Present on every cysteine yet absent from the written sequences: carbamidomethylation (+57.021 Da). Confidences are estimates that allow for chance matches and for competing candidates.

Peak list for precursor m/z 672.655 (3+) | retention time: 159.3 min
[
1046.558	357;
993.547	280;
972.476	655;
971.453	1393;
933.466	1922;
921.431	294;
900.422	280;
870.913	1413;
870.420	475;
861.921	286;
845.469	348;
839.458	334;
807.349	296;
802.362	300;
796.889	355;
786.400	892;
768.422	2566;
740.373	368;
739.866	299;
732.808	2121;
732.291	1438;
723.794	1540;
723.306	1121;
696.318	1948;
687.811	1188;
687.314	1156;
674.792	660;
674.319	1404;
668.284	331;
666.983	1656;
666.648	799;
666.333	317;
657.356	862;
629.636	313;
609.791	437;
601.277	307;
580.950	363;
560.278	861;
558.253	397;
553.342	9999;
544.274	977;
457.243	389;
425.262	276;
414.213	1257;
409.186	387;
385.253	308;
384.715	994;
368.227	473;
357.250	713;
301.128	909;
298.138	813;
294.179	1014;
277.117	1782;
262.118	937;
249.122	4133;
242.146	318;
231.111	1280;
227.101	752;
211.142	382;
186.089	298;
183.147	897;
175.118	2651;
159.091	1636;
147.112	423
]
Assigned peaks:
mz,ion
553.342,y5+
249.122,a2+
175.118,y1+
277.117,b2+
666.983,precursor-NH3+++
666.648,precursor-H2O+++
870.420,y15++
368.227,y3-NH3+
609.791,y11++
409.186,internal-FFN
740.373,y13++ iso1
796.889,y14++
666.333,y12++
629.636,y16+++
385.253,y3+
601.277,y11-NH3++
739.866,y13++
Candidates:
* EFFNFLPLSSQDPAPIR + a calcium ion in place of two protons (+37.947 Da) (site open) (confidence 90%)
From protein: Propionyl-CoA carboxylase beta chain, mitochondrial (Pccb, Q99MN9)
Position in protein: 275-291

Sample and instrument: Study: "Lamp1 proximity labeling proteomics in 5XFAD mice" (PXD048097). Sample origin: Mus musculus. Proximity labeling proteomics was used to identify the proteome of plaque-associated axonal spheroids in Alzheimer's disease model mice. Brain sections from 5XFAD mice were labeled using Lamp1 as the bait and compared with a control labeling reaction. Proteins were subjected to digestion with trypsin. Spectra were acquired by HCD fragmentation; the instrument was Q Exactive.